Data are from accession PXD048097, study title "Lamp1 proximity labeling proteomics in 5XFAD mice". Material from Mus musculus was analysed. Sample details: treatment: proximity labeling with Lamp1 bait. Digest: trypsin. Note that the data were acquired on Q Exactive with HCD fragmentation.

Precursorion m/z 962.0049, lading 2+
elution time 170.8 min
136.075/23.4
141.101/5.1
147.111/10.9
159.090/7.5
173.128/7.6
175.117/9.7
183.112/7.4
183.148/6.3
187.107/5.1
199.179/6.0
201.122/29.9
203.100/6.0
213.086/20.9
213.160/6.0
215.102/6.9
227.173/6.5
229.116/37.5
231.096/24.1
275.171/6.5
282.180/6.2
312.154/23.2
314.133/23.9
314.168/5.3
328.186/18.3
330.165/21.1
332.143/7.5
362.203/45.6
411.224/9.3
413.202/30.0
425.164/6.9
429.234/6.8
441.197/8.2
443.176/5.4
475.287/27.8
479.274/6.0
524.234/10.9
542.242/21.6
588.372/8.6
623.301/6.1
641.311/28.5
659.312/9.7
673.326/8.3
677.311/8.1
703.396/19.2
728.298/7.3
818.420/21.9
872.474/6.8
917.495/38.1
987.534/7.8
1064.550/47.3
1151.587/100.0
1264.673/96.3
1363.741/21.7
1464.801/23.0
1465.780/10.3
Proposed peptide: VETETVLSFVDDIISGAK 99%
PTMs: none
Monoisotopic mass: 1921.9884 Da
Mass error: +3.5 ppm
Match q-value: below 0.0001
Protein's organism: Mus musculus
Order taken from the database: V1-E2, G16-A17
Annotated peaks:
y1	147.11
y3	275.17
y4	362.20
y5	475.29
y6	588.37
y7	703.40
y8	818.42
y9	917.50
y10	1064.55
y11	1151.59
y12	1264.67
y13	1363.74
y14	1464.80
b2	229.12
b3	330.17
b6	659.31
b3-H2O	312.15
b4-H2O	441.20
b5-H2O	542.24
b6-H2O	641.31
a2	201.12
int. VD-CO	187.11
int. II-CO	199.18
int. ET-CO	203.10
int. ET-H2O	213.09
int. VL	213.16
int. VD	215.10
int. II	227.17
int. ET	231.10
int. TET-H2O	314.13
int. TET	332.14
int. DIIS	429.23